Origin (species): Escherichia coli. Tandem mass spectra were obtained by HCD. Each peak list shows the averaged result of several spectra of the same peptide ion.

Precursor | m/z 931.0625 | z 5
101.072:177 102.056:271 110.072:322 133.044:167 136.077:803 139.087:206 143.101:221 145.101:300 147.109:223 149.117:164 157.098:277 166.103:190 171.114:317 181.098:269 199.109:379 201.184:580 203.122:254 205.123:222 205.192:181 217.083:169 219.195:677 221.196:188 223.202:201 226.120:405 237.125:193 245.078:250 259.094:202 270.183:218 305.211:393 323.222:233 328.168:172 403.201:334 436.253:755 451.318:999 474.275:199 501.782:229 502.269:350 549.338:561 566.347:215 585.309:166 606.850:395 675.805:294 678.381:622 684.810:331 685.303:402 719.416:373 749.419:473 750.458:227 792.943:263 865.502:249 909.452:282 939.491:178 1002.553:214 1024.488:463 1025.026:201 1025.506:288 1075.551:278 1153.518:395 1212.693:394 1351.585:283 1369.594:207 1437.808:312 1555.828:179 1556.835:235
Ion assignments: y1 +K(+304.21) = 451.318; y2 +D = 566.347; y4 +AL = 750.458; y5 +D = 865.502; y6 +H = 1002.553; y6(2+) = 501.782; y8 +PL = 1212.693; y8(2+) = 606.850; y10 +PQ = 1437.808; y10(2+) = 719.416; y11(2+) +F = 792.943; y15(2+) = 1025.026; y16(2+) +T = 1075.551; b1 +(+304.21)-M = 436.253; b2 +I = 549.338; b3 +E = 678.381; b4 +A = 749.419; b5 +C(+57.02) = 909.452; b6 +D = 1024.488; b7 +E = 1153.518; b9-17 = 1351.585; internal GV = 157.098; internal IG = 171.114; internal PT-18 = 181.098; internal PT = 199.109; internal DE-28 = 217.083; internal PQ = 226.120; internal DE = 245.078; internal IGV = 270.183; internal PTFG = 403.201; internal PTFGV = 502.269; immonium Q = 101.072; immonium E = 102.056; immonium H = 110.072; immonium C(cam) = 133.044; immonium Y = 136.077; intact tag = 305.211; b6 13C = 1025.506
Top candidate: (+304.21)-MIEAC(+57.02)DENTIGVVPTFGVTYTGN(+0.98)YEFPQPLHDALDK(+304.21) - weak / (+304.21)-MIEAC(+57.02)DEN(+0.98)TIGVVPTFGVTYTGNYEFPQPLHDALDK(+304.21) - weak
Localization is not certain.